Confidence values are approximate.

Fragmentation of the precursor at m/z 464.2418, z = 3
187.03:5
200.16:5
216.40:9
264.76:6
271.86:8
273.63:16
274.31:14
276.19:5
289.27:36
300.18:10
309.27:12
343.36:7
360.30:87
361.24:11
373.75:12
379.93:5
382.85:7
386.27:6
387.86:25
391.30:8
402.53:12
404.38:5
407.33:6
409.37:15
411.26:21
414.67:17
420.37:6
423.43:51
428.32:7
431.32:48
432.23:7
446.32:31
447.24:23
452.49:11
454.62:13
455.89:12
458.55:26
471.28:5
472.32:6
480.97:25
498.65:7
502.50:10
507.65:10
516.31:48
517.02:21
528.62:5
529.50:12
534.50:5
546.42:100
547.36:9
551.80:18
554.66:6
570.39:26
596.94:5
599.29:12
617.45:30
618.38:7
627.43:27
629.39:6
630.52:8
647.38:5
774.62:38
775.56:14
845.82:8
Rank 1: KINDVGFADAANR
Chance of being right: 99%
Other contenders: none
Chemical formula: C59H95N19O20; Mass error: +2.5 ppm; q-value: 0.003; Protein: Bilirubin oxidase (SLS60_009469, A0ABR3QUD1); Protein positions: 340-352; Specificity: one end was not made by the enzyme; Order not shown by the fragments: K1-D4, N12-R13
Explained peaks:
546.42,y5
360.30,y3
423.43,b8²⁺
516.31,b10²⁺
431.32,y4
774.62,b7
289.27,y2
617.45,y6
627.43,b6
570.39,b5
458.55,precursor-H2O³⁺
387.86,b7²⁺
480.97,b9²⁺
411.26,y8²⁺
551.80,b11²⁺
775.56,b7 M+1
309.27,y6²⁺
361.24,y3 M+1
216.40,y4²⁺
547.36,y5 M+1
618.38,y6 M+1
343.36,y3-NH3
382.85,y7²⁺
432.23,y4 M+1
471.28,b4

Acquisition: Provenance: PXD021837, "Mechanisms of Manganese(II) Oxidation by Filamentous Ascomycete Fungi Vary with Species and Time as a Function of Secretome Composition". Proteins were proteolysed with trypsin. The mass spectrometer used for acquisition was LTQ Orbitrap. Fragment m/z values are accurate only to about 0.5.